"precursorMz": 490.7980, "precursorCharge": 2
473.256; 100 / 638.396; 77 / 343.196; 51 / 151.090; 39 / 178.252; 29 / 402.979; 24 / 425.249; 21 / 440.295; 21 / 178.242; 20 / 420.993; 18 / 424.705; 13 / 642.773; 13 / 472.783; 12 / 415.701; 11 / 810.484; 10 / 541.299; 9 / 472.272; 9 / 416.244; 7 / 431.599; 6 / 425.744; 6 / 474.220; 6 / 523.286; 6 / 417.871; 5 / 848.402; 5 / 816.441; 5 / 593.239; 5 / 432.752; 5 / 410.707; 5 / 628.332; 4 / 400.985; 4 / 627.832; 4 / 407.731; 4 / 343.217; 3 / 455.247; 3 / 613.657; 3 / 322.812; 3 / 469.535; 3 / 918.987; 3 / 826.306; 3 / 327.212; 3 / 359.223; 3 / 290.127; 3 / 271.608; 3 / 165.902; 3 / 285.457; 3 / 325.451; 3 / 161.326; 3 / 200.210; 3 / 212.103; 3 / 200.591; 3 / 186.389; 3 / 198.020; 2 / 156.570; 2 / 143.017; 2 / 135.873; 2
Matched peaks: 343.196 is y3 +PNL | 541.299 is y5 +PT | 810.484 is y7 +RL | 327.212 is b3 +AVR | 440.295 is b4 +L | 638.396 is b6 +PT | 425.249 is b8(2+) +PN | 523.286 is y5-18 | 359.223 is b7-18(2+) | 416.244 is b8-18(2+)
Match: AVRLPTPNL
Conf.: firm
Modified residues: none; Formula: C44H77N13O12; Mass error: -0.0 ppm; Bonds covered: 5 of 8; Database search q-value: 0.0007; Order taken from the database: A1-V2, P5-T6, P7-N8

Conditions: The sample was taken from Homo sapiens. The sample: material: CD34-enriched hematopoietic progenitor cells from mobilized blood; clinical group: benign (no hematological malignancy); extract: HLA class I peptides (W6/32 immunoaffinity); method: nano-LC-MS/MS, Orbitrap Fusion Lumos, CID, positive. No enzymatic digestion preceded the measurement of these peptides. Precursor fragmentation: CID.